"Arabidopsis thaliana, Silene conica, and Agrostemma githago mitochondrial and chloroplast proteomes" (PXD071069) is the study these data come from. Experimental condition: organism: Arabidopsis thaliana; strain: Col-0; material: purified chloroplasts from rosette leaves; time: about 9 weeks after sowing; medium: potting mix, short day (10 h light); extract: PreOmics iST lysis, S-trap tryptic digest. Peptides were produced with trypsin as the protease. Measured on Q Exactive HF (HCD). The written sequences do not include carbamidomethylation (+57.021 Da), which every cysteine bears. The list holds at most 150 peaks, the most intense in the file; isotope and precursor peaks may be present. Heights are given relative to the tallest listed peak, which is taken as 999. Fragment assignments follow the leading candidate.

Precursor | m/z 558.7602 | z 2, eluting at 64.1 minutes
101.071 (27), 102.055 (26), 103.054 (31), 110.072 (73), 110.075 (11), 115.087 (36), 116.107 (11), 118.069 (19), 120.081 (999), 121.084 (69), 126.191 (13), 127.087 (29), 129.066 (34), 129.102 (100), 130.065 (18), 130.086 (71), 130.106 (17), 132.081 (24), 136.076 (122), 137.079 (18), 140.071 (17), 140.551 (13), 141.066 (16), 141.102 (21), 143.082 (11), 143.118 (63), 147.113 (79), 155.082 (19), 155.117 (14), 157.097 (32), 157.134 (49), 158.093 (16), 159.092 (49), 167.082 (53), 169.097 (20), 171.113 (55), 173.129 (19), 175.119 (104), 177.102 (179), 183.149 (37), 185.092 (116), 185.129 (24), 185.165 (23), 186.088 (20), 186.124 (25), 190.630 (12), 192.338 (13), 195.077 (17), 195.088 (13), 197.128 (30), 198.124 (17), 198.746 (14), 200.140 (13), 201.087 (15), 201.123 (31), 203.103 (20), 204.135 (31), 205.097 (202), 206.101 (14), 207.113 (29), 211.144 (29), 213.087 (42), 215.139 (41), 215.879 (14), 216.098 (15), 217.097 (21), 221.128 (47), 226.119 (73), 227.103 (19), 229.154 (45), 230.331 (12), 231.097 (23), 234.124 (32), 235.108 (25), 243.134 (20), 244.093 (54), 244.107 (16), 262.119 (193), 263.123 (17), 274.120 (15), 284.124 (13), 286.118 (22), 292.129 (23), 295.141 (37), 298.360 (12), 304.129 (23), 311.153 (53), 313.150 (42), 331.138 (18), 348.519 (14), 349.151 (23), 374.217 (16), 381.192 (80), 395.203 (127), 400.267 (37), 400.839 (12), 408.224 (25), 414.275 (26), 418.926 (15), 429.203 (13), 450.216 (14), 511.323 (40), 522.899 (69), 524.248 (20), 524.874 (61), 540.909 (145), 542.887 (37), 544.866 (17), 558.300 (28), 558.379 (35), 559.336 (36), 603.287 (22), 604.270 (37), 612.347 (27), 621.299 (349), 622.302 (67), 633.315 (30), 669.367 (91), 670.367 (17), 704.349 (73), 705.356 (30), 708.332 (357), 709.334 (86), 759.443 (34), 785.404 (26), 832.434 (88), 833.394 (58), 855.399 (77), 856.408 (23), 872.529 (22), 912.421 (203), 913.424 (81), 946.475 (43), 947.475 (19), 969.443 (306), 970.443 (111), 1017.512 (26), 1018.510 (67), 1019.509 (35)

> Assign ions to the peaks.
y1: 175.119
y3: 395.203
y4: 524.248
y5: 621.299
y5 2+: 311.153
y6: 708.332
y7: 855.399
y8: 912.421
y9: 969.443
b2: 205.097
b3: 262.119
y1-NH3: 158.093
y5-H2O: 603.287
y5-NH3: 604.270
b3-H2O: 244.107
a2: 177.102
a3: 234.124
internal-SP-CO: 157.097
internal-SP-H2O: 167.082
internal-SP: 185.092
internal-FS-CO: 207.113
internal-FS-H2O: 217.097
internal-PE: 227.103
internal-FS: 235.108
internal-GFS-H2O: 274.120
internal-PEG: 284.124
internal-GFS: 292.129
internal-GGFS: 349.151
immonium E: 102.055
immonium F: 120.081
immonium Y: 136.076
immonium F isotope: 121.084
immonium Y isotope: 137.079
b2 isotope: 206.101
b3 isotope: 263.123
y5 isotope: 622.302
y6 isotope: 709.334
y7 isotope: 856.408
y8 isotope: 913.424
y9 isotope: 970.443

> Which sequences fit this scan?
- FGGFSPEGYR: almost certain

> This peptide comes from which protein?
(thale cress) hypothetical protein (AT9943_LOCUS2753, A0A7G2DXA1, Arabidopsis thaliana), residues 759 to 768; it is shared, with other genes numbering 2.

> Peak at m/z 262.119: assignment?
What appears at m/z 262.119 is b3, namely the first 3 residues (FGG), charge 1+.

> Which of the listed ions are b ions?
b2 and b3.